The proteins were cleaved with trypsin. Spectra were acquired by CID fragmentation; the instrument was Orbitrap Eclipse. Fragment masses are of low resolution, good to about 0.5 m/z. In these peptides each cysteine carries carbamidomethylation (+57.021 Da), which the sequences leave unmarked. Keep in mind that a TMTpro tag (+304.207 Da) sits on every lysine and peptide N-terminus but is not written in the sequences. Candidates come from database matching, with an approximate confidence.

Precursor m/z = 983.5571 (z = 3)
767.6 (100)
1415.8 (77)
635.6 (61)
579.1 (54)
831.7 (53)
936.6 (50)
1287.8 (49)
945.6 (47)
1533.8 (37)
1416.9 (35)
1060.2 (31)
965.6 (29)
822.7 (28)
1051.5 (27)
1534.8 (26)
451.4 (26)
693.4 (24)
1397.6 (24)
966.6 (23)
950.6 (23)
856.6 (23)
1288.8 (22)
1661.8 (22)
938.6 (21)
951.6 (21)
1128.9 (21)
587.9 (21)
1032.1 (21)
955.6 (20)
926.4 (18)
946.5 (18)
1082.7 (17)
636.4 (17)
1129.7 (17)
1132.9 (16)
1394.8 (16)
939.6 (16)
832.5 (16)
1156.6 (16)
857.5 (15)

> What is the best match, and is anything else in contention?
LLVSDIQTIQPSLNSVNEGGQK [secure]

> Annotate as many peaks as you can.
451.4 is y1, 636.4 is y3, 693.4 is y4, 936.6 is y6, 1533.8 is y12, 767.6 is y12^2, 1661.8 is y13, 831.7 is y13^2, 938.6 is y15^2, 945.6 is b6, 587.9 is b8^2, 1287.8 is b9, 1415.8 is b10, 1128.9 is b18^2, 946.5 is b6 iso1, 1288.8 is b9 iso1, 1416.9 is b10 iso1, 1534.8 is y12 iso1

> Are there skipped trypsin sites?
None.

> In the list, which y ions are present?
y1, y3, y4, y6, y12, y13 and y15.

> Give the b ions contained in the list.
b6, b8, b9, b10 and b18.